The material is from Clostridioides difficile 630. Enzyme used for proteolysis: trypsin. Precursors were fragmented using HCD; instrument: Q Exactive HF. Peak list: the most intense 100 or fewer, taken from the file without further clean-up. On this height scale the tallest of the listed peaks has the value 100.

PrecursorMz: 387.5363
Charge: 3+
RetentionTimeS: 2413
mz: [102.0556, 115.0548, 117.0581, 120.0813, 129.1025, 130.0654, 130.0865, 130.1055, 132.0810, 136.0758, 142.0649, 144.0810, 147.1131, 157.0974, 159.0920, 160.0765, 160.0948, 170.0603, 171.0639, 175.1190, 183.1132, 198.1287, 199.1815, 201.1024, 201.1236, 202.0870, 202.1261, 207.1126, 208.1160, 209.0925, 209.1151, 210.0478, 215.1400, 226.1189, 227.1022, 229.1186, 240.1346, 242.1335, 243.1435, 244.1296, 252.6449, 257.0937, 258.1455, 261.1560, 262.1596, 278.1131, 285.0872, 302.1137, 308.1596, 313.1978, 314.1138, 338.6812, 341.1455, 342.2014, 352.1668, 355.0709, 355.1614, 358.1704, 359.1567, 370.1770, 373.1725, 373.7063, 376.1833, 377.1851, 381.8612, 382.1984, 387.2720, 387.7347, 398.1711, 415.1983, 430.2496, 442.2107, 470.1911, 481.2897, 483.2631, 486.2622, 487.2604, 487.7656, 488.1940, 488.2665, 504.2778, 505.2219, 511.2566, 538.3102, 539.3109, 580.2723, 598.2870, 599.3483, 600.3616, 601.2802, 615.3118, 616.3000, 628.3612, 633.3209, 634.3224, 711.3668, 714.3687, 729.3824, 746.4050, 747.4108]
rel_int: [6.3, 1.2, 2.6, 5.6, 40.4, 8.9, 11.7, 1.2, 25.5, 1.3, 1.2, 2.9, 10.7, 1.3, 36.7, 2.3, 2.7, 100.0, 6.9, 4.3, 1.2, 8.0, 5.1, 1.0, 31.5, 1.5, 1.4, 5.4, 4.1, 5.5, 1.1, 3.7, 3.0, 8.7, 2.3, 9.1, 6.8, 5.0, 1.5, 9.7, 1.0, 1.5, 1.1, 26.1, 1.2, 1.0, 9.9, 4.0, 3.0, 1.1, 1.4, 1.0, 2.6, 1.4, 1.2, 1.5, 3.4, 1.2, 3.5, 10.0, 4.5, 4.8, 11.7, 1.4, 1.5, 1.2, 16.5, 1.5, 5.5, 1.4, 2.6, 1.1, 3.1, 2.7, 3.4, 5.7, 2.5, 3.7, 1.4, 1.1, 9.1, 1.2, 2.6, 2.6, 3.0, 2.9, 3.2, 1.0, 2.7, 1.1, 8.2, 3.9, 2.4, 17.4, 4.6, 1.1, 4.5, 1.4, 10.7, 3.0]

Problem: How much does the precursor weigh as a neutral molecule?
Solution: The expression (m/z − 1.00728) × 3 evaluates to 1159.587 Da.

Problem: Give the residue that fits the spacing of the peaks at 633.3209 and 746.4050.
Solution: It works out to 113.0841, which fits leucine or isoleucine (L/I) (residue mass 113.0841).

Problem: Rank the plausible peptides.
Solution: WDLIEKDNK
ID confidence: 99%
Other candidates: n/a

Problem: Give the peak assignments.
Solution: 129.1025 = y(1)-18, 159.0920 = imm. W, 261.1560 = y(2), 633.3209 = y(5), 130.0865 = y(1)-17, 376.1833 = y(3), 746.4050 = y(6), 147.1131 = y(1), 244.1296 = y(2)-17, 504.2778 = y(4), 615.3118 = y(5)-18, 102.0556 = imm. E, 373.7063 = y(6)^2+, 634.3224 = y(5) iso1, 373.1725 = int. EKD, 302.1137 = b(2), 616.3000 = y(5)-17, 487.7656 = y(8)^2+, 359.1567 = y(3)-17, 355.1614 = int. EKD-18, 308.1596 = y(5)-18^2+, 747.4108 = y(6) iso1, 160.0948 = imm. W iso1, 430.2496 = y(7)^2+, 381.8612 = prec-17^3+, 243.1435 = y(2)-18, 415.1983 = b(3), 342.2014 = int. DLI, 729.3824 = y(6)-17, 377.1851 = y(3) iso1, 358.1704 = y(3)-18, 262.1596 = y(2) iso1, 130.1055 = y(1)-18 iso1, 382.1984 = prec-17^3+ iso1, 488.2665 = y(8)^2+ iso1, 442.2107 = b(7)-17^2+, 252.6449 = y(4)^2+

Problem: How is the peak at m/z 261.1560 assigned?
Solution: m/z 261.1560 = y(2); the last 2 residues (NK), charge 1+.

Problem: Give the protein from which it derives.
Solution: GTPase Der (der, Q182W6), residues 299 to 307.

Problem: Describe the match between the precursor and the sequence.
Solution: Computed m/z 387.5364, giving -0.2 ppm error.

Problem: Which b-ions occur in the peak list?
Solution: b2 and b3.